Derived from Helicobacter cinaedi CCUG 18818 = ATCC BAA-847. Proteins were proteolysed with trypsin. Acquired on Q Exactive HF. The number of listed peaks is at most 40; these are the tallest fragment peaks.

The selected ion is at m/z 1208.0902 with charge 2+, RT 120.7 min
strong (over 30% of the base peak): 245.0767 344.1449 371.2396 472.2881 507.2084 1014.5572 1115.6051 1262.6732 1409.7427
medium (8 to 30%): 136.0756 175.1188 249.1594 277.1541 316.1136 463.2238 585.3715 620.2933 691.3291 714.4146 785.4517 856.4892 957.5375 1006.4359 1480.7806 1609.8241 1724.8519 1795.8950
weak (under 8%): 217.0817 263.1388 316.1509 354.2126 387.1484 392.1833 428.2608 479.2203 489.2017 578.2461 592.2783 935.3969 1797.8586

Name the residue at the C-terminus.
The residue is arginine (R).

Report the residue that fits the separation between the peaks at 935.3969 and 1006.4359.
It works out to 71.0390, which fits alanine (A) (residue mass 71.0371).

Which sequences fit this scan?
{"DEVYIADEAFFTGTAAEITPVR": "near certain, 99%"}

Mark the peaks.
mz,ion
175.1188,y(1)
371.2396,y(3)
472.2881,y(4)
585.3715,y(5)
714.4146,y(6)
785.4517,y(7)
856.4892,y(8)
957.5375,y(9)
1014.5572,y(10)
1115.6051,y(11)
1262.6732,y(12)
1409.7427,y(13)
1480.7806,y(14)
1609.8241,y(15)
1724.8519,y(16)
1795.8950,y(17)
245.0767,b(2)
344.1449,b(3)
507.2084,b(4)
620.2933,b(5)
691.3291,b(6)
935.3969,b(8)
1006.4359,b(9)
354.2126,y(3)-NH3
489.2017,b(4)-H2O
217.0817,a(2)
316.1509,a(3)
249.1594,internal-YI-CO
263.1388,internal-VY
277.1541,internal-YI
316.1136,internal-ADE
387.1484,internal-ADEA
392.1833,internal-EVY
136.0756,imm(Y)

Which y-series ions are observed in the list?
y1, y3, y4, y5, y6, y7, y8, y9, y10, y11, y12, y13, y14, y15, y16 and y17.

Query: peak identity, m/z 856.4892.
The ion y(8) gives the peak at m/z 856.4892; it corresponds to the last 8 residues (AAEITPVR), charge 1+.

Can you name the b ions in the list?
b2, b3, b4, b5, b6, b8 and b9.